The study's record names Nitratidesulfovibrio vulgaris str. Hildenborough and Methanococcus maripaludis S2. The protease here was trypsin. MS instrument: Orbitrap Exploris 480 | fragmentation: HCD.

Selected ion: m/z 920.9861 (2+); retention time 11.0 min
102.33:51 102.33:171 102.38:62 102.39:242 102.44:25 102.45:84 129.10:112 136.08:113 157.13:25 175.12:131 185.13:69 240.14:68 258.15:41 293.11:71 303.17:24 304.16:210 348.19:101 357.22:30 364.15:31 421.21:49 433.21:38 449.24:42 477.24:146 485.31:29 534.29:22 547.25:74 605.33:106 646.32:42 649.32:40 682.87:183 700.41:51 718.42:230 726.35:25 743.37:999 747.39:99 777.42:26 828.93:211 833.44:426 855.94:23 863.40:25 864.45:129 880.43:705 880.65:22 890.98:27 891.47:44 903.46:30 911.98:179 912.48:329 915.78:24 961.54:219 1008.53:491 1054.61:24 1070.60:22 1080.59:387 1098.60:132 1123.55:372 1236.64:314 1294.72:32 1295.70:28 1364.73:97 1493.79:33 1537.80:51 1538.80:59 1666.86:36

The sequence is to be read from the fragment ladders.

The precursor ion (m/z 920.9861, charge 2+) has a neutral mass of 1839.958 Da.

For the y series, read from the C-terminus and start from water plus a proton (19.018):
y1 175.12: +156.10 = R
y2 304.16: +129.04 = E
y3 433.21: +129.05 = E
y4 547.25: +114.04 = N
y5 646.32: +99.07 = V
y6 743.37: +97.05 = P
y7 880.43: +137.06 = H
y8 1008.53: +128.10 = K
y9 1123.55: +115.02 = D
y10 1236.64: +113.09 = L/I
y11 1364.73: +128.09 = K
y12 1493.79: +129.06 = E
Subtracting the last y ion from MH+: 347.17 = unidentified residues

Reading from the N-terminal end, the b series starts at a proton (1.007):
b2 185.13: +184.12 = a mass that would fit A + L/I
b3 348.19: +163.06 = Y
b4 477.24: +129.05 = E
b5 605.33: +128.09 = K
b6 718.42: +113.09 = L/I
b7 833.44: +115.02 = D
b8 961.54: +128.10 = K
b9 1098.60: +137.06 = H
b11 1294.72: +196.12 = a mass that would fit P + V
b13 1537.80: +243.08 = a mass that would fit D + Q, or E + N
b14 1666.86: +129.06 = E
What is left from the last b ion to MH+ less water: 156.09 = R

The steps fix [184.12 Da]YEKLDKHPVNEER, where a mass stands for residues that they leave open. Each L may be isoleucine.

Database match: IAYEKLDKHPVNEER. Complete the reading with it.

184.12 Da is IA, whose residues add up to 184.121.
The whole peptide comes to 1839.948 Da, against 1839.958 measured.

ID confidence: confident, 99%
Ions assigned:
ion	m/z
y_6	743.37
y_7	880.43
y_8	1008.53
b_7	833.44
b_9-18	1080.59
y_9	1123.55
precursor-17^2	912.48
y_10	1236.64
b_6	718.42
b_8	961.54
y_13^2	828.93
y_2	304.16
y_11^2	682.87
precursor-18^2	911.98
b_4	477.24
b_9	1098.60
y_1	175.12
y_14^2	864.45
imm(Y)	136.08
b_5	605.33
b_3	348.19
y_12^2	747.39
y_11	1364.73
y_4	547.25
int YE	293.11
b_2	185.13
int EK-18	240.14
b_13 13C	1538.80
b_6-18	700.41
b_13	1537.80
int YEK	421.21
a_4	449.24
y_5	646.32
int EK	258.15
y_3	433.21
b_14	1666.86
y_12	1493.79
b_11	1294.72
int AYE	364.15
int KLD	357.22
int KLDK	485.31
a_2	157.13
y_6-17	726.35
y_7-17	863.40
y_14-17^2	855.94
a_9	1070.60
int YEKL	534.29